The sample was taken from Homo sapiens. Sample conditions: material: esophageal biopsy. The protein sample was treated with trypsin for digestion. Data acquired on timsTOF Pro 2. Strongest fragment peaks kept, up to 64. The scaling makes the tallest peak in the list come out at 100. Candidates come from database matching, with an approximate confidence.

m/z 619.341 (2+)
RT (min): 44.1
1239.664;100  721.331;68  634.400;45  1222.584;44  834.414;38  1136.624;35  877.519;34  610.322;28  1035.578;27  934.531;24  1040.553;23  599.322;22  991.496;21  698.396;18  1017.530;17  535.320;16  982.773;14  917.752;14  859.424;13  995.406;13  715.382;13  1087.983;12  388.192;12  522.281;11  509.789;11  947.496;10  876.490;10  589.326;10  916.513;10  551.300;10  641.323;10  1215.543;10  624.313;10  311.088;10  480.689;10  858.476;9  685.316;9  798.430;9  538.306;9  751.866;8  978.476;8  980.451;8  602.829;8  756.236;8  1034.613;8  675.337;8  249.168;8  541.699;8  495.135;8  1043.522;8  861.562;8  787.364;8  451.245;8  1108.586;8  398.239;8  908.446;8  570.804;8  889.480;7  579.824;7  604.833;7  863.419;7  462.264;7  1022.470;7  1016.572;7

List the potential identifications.
TTTGN[Deamidated]KVFGALK (0.85) or none of these (0.15)

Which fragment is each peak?
1136.624 y11
877.519 y8
1035.578 y10
934.531 y9
535.320 y5
978.476 b10

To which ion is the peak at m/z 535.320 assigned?
You are looking at y5 at m/z 535.320, which corresponds to the last 5 residues (FGALK), charge 1+.

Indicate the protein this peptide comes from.
Large ribosomal subunit protein uL18 (RPL5, P46777), residues 153 to 164.